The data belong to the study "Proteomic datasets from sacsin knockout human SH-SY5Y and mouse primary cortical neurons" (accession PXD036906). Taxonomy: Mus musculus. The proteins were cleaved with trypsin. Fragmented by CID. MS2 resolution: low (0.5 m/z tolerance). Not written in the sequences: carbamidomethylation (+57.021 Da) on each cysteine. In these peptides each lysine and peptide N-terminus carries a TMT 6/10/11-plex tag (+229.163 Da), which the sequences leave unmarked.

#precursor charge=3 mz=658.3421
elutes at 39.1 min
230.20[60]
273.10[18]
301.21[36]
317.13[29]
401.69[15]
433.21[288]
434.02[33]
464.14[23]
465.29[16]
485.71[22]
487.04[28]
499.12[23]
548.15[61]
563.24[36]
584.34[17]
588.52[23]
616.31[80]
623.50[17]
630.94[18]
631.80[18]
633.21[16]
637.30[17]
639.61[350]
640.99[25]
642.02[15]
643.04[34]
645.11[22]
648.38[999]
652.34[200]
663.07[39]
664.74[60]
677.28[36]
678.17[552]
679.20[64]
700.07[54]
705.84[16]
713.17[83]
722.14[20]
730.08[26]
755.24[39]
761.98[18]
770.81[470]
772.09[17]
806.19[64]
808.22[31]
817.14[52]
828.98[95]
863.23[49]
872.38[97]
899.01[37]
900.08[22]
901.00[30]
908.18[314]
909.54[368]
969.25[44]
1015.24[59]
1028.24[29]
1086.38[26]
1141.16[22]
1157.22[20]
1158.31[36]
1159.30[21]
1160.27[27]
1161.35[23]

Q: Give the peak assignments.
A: 433.21 [y2 +GK] | 548.15 [y3 +D] | 663.07 [y4 +D] | 648.38 [y9(2+)] | 755.24 [y11(2+) +VD] | 828.98 [y12(2+) +F] | 317.13 [b1 +S] | 464.14 [b2 +F] | 563.24 [b3 +V] | 678.17 [b4 +D] | 806.19 [b5 +Q] | 969.25 [b6 +Y] | 713.17 [b10(2+)] | 770.81 [b11(2+) +D] | 645.11 [y4-H2O] | 652.34 [precursor-H2O(3+)] | 434.02 [y2+i] | 679.20 [b4+i]

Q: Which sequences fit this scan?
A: SFVDQYGQRDDGK (prob. 99%)

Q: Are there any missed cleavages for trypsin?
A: Count: 1. Location: after R9.

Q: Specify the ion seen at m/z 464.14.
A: m/z 464.14 is identified as b2, representing the first 2 residues (SF), charge 1+.

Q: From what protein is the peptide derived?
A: Calbindin (Calb1, P12658), residues 60 to 72.

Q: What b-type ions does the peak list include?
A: b1, b2, b3, b4, b5, b6, b10 and b11.